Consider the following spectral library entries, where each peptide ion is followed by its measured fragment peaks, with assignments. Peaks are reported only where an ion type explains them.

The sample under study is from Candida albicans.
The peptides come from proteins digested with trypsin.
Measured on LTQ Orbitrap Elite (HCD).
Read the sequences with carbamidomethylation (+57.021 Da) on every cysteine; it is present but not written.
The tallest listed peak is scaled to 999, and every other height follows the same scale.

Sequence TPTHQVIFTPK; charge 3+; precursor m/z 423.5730
101.072	141 = imm. Q
110.072	778 = imm. H
120.082	999 = imm. F
129.103	611 = y1-H2O
130.087	267 = y1-NH3
147.114	500 = y1
171.114	192 = a2
199.109	146 = b2
226.156	187 = y2-H2O
244.167	953 = y2
345.216	159 = y3
464.228	187 = internal-PTHQ
492.289	143 = y4
563.297	161 = internal-PTHQV
605.373	123 = y5
Est. probability: 0.99